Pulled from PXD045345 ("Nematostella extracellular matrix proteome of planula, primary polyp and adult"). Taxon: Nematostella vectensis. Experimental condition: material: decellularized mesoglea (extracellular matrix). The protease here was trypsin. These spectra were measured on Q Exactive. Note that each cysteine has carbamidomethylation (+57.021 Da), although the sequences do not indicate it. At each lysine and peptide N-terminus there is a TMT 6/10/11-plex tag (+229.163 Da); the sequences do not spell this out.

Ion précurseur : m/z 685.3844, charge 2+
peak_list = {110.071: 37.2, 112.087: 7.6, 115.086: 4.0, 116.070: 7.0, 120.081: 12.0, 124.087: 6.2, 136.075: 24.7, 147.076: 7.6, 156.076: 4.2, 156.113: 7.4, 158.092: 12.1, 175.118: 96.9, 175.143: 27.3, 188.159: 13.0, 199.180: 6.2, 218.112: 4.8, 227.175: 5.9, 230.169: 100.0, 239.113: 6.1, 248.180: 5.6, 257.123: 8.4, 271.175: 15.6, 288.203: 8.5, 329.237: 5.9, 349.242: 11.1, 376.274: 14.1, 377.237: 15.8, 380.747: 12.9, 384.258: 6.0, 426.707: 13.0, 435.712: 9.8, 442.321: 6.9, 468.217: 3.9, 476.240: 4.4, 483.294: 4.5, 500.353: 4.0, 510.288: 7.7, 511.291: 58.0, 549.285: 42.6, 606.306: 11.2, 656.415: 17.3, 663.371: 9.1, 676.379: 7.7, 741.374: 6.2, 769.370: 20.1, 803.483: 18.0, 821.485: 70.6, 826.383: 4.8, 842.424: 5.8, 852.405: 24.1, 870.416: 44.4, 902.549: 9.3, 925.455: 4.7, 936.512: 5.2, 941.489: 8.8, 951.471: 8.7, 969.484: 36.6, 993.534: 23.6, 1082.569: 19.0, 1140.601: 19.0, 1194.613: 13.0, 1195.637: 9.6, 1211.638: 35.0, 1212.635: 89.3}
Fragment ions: {"112.087": "imm R-NH3", "120.081": "imm F", "136.075": "imm Y", "158.092": "y(1)-NH3", "175.118": "y(1)", "199.180": "int(IL-CO)", "227.175": "int(IL)", "230.169": "tag ion", "271.175": "y(2)-NH3", "288.203": "y(2)", "349.242": "a(1)", "377.237": "b(1)", "384.258": "y(3)-NH3", "500.353": "y(4)", "549.285": "b(3)", "606.306": "b(4)", "676.379": "p-H2O 2+", "741.374": "a(5)", "769.370": "b(5)", "821.485": "y(7)", "842.424": "a(6)", "852.405": "b(6)-H2O", "870.416": "b(6)", "936.512": "y(8)", "941.489": "a(7)", "951.471": "b(7)-H2O", "969.484": "b(7)", "993.534": "y(9)", "1082.569": "b(8)"}
Top hit: FGDGYTVILR (very high, 99%)
Mods: only the fixed ones
Calculated mass: 1368.7604 Da
Precursor error: -4.5 ppm
Bond coverage: 9 of 9
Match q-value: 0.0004
Protein match: ABC transporter domain-containing protein (NEMVEDRAFT_v1g87844, A7RNL9)
Protein's organism: Nematostella vectensis
Neutral mass: 1368.754 Da
Order taken from the database: none